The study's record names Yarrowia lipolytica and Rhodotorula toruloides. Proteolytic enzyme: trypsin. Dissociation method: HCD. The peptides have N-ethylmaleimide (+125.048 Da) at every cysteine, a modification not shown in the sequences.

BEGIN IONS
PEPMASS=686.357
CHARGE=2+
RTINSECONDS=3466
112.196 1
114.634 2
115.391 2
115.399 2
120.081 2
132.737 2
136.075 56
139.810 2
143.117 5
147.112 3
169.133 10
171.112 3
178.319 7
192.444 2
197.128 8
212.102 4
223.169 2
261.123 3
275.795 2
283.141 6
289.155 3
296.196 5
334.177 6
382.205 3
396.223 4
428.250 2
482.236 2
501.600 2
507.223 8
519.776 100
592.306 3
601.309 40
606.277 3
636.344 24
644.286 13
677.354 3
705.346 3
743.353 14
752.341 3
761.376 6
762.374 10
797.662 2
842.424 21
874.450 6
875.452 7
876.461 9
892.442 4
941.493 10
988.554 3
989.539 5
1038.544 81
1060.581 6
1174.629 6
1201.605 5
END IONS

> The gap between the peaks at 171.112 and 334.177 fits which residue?
The spacing comes out at 163.065. That corresponds to tyrosine (Y), residue mass 163.063.

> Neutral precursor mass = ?
It comes to 1370.699 Da, via (m/z − 1.00728) × 2.

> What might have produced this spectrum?
GLYPVVVHGMGDK
Posterior probability: 99%
Other contenders: none

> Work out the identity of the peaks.
136.075 -> Y immonium, 143.117 -> a2, 147.112 -> y1, 169.133 -> int PV-CO, 171.112 -> b2, 197.128 -> int PV, 261.123 -> int YP, 296.196 -> int PVV, 334.177 -> b3, 507.223 -> y5, 519.776 -> y10++, 592.306 -> y11-H2O++, 601.309 -> y11++, 644.286 -> y6, 677.354 -> parent-H2O++, 743.353 -> y7, 842.424 -> y8, 941.493 -> y9, 1038.544 -> y10, 1201.605 -> y11

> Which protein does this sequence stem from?
acetylglutamate kinase (RHTO0S_01e06678g, A0A061AKB4, Rhodotorula toruloides), residues 134 to 146; number of other genes with the same peptide: 2.